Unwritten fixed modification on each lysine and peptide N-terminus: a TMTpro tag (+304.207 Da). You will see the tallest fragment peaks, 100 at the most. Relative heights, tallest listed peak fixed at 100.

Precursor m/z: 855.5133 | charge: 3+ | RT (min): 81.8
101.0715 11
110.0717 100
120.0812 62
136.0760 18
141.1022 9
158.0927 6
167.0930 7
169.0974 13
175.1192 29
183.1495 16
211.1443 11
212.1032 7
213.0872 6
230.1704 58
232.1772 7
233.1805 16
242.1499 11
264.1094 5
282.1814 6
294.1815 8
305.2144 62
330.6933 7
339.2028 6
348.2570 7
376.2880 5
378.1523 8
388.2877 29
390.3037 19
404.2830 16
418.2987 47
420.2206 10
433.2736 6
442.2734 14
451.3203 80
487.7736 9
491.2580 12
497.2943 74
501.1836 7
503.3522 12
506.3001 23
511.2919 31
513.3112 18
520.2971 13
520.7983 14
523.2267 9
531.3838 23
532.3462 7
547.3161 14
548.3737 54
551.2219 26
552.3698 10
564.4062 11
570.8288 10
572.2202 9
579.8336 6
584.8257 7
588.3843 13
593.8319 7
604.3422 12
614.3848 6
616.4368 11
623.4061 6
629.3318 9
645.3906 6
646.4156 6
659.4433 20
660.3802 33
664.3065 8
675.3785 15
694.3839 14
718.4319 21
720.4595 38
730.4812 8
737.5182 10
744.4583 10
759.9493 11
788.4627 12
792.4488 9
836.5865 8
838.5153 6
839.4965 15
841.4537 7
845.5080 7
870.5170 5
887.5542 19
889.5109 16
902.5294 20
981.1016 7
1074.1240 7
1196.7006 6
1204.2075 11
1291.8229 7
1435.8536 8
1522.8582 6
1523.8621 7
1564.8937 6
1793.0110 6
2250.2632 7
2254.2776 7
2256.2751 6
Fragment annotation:
  101.0715 immonium Q
  158.0927 y1-NH3
  175.1192 y1
  305.2144 whole tag
  390.3037 a1
  418.2987 b1
  420.2206 y4
  491.2580 y5
  531.3838 b2
  604.3422 y6
  659.4433 b3
  675.3785 y7
  718.4319 y11^2
  788.4627 y8
  838.5153 b9^2
  839.4965 y13^2
  887.5542 b5
  889.5109 y9
  981.1016 b12^2
  1074.1240 y17^2
  1435.8536 y11
  1564.8937 y12
  1793.0110 y14
ID: LLQLDLENKTLALAASSR
Probability: 99%
PTMs: only the fixed ones; Chemical formula: C101[13C]14H200N26[15N]4O34; Theoretical neutral mass: 2563.5194 Da; Bond coverage: 14 of 17; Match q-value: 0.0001; Source protein: GRIP and coiled-coil domain-containing protein 1 (Gcc1, Q9D4H2); Protein positions: 398-415; Species: Mus musculus

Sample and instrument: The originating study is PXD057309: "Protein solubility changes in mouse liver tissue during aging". Species: Mus musculus. Experimental condition: run type: fraction series; material: liver; fraction: 15. Proteins were subjected to digestion with trypsin. MS/MS on Orbitrap Exploris 480, fragmentation by HCD.